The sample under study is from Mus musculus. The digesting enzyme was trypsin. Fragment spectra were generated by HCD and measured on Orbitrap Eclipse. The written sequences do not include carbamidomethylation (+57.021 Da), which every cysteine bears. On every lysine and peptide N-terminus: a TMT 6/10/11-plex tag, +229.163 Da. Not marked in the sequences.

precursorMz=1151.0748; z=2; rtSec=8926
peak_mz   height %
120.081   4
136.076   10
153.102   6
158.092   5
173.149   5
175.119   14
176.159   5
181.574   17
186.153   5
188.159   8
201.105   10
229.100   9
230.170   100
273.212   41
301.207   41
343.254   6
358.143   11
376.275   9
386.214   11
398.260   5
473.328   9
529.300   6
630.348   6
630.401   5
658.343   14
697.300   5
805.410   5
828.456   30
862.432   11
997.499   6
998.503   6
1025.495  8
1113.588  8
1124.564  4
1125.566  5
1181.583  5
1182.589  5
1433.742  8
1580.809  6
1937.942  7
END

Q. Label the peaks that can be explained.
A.
175.119  y1 +R
301.207  b1 +A
398.260  b2 +P
529.300  b3 +M
658.343  b4 +E
805.410  b5 +F
862.432  b6 +G
1025.495  b7 +Y
1124.564  b8 +V
1181.583  b9 +G
158.092  y1-NH3
386.214  y3-CH4SO
828.456  y7-CH4SO
1113.588  y10-CH4SO
273.212  a1
630.348  a4
997.499  a7
358.143  int PME
120.081  immonium F
136.076  immonium Y
230.170  intact tag
998.503  a7 isotope
1125.566  b8 isotope
1182.589  b9 isotope

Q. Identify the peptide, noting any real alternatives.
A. APMEFGYVGIDSILEQM(ox)R 99%

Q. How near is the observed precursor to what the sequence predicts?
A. The calculated m/z comes out at 1151.0765, for an error of -1.4 ppm.